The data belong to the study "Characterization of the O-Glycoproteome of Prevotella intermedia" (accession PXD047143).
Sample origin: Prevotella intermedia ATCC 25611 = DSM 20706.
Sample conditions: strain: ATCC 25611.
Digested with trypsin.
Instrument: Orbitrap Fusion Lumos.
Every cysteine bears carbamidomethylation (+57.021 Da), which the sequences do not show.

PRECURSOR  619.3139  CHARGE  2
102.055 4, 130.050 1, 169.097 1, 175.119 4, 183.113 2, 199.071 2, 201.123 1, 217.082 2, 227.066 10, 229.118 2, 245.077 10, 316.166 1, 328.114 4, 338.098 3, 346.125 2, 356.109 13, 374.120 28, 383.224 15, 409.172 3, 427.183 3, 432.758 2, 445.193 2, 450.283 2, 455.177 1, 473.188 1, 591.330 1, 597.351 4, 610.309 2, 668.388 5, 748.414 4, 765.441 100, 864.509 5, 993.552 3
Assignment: EDEVPAFFKR 99%
PTMs: none | Elemental formula: C57H84N14O17 | Calculated monoisotopic mass: 1236.6139 Da | Error: -0.5 ppm | Bond coverage: 7 of 9 | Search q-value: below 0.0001 | Neutral mass: 1236.613 Da
Labelled peaks: 102.055: a1+; 169.097: internal PA; 175.119: y1+; 201.123: internal EV-CO; 217.082: a2+; 227.066: b2-H2O+; 229.118: internal EV; 245.077: b2+; 316.166: internal PAF; 346.125: a3+; 356.109: b3-H2O+; 374.120: b3+; 383.224: y6++; 432.758: y7++; 445.193: a4+; 450.283: y3+; 455.177: b4-H2O+; 473.188: b4+; 591.330: internal PAFFK; 597.351: y4+; 610.309: p-H2O++; 668.388: y5+; 748.414: y6-NH3+; 765.441: y6+; 864.509: y7+; 993.552: y8+